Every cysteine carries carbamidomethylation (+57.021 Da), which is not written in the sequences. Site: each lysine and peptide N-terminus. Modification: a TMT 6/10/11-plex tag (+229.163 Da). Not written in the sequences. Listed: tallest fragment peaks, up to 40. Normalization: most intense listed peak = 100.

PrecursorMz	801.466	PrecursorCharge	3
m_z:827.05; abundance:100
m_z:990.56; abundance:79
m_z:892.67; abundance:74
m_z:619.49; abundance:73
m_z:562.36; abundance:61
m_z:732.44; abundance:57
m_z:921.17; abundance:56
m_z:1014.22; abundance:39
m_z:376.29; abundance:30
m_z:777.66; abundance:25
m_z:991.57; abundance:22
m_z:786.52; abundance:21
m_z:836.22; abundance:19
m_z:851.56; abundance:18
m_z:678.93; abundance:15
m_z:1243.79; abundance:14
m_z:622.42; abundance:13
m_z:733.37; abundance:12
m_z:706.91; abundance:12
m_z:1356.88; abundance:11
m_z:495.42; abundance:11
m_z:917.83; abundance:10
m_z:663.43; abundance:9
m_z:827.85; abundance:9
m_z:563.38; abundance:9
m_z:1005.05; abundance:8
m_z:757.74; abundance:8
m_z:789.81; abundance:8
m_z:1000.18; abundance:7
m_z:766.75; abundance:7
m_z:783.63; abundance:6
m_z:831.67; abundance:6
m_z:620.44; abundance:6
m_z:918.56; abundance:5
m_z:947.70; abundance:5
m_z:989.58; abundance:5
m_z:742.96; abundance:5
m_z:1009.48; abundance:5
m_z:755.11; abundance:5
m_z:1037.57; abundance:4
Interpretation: LQEYNIPGVIQSVIGWK 99%
PTMs: only the fixed ones | Chemical formula: C107[13C]8H182N24[15N]2O29 | Calculated monoisotopic mass: 2401.3775 Da | Intensity explained: 87% | Bond coverage: 9 of 16 | Protein: Phosphatidate cytidylyltransferase 2 (CDS2, O95674)
Peak labels: y1 at 376.29, y2 at 562.36, y2 M+1 at 563.38, y3 at 619.49, y3 M+1 at 620.44, b9++ at 622.42, b10++ at 678.93, y11++ at 706.91, y4 at 732.44, y4 M+1 at 733.37, b11++ at 742.96, b12-H2O++ at 777.66, b12++ at 786.52, b13-H2O++ at 827.05, y5 at 831.67, b13++ at 836.22, b14++ at 892.67, y6 at 918.56, b15++ at 921.17, b6 at 990.56, b6 M+1 at 991.57, b16-H2O++ at 1005.05, b16++ at 1014.22, b9 at 1243.79, b10 at 1356.88

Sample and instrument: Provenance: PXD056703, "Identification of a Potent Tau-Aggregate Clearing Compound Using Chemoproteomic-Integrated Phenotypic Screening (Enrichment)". Organism of origin: Homo sapiens. Sample conditions: strain: SH-SY5Y; material: cell lysate; extract: streptavidin enrichment of probe-labelled proteins. The proteins were cleaved with trypsin. Spectra from Orbitrap Fusion Lumos, fragmentation method CID. Fragments were measured at unit resolution, so match them within 0.5 m/z.